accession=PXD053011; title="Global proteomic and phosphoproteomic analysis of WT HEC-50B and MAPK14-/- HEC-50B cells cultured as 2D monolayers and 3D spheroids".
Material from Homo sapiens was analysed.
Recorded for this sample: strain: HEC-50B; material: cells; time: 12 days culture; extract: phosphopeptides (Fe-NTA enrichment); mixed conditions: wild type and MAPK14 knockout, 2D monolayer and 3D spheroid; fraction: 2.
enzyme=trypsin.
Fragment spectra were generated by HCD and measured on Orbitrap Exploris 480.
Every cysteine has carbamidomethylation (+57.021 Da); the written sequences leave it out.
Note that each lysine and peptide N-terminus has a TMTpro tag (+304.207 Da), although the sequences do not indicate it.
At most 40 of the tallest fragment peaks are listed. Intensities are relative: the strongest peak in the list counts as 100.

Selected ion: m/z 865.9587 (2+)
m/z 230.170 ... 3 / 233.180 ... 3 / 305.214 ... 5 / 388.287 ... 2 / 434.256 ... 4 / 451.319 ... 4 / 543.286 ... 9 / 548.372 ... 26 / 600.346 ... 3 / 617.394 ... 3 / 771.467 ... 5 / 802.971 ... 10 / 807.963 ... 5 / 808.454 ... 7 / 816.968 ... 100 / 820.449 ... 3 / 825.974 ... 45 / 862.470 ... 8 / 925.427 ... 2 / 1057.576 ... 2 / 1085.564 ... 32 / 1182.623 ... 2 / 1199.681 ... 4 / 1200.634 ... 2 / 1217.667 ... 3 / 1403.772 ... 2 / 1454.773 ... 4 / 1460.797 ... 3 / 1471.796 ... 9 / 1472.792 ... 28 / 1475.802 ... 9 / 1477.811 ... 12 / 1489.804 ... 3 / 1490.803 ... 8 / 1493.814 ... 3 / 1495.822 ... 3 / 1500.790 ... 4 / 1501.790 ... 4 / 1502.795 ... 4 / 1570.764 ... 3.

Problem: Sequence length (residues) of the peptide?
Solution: 11 residues in total.

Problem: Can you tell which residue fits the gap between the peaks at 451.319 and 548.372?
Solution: The match is proline (P): gap 97.053, residue mass 97.053.

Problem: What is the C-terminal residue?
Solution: Lysine, K.

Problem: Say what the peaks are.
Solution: y1 = 451.319, y2 = 548.372, b1 = 434.256, b6 = 862.470, y3-H3PO4 = 617.394, y5-H3PO4 = 771.467, y10-H3PO4 = 1199.681, y10-H3PO4^2 = 600.346, b9-H3PO4 = 1085.564, b9-H3PO4^2 = 543.286, b10-H3PO4 = 1182.623, precursor-H3PO4^2 = 816.968, tag ion = 305.214

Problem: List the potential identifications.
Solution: EGASGRPGS[+79.9663]PK
Assignment confidence: very strong, 99%
Competing matches: none

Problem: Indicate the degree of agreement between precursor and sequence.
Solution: Referenced to the computed m/z of 865.9577, the error is +1.1 ppm.

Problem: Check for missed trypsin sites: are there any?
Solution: No site was missed.

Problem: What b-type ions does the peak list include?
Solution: b1 and b6.

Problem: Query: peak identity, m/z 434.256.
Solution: The signal at m/z 434.256 corresponds to b1, namely the first residue (E), charge 1+.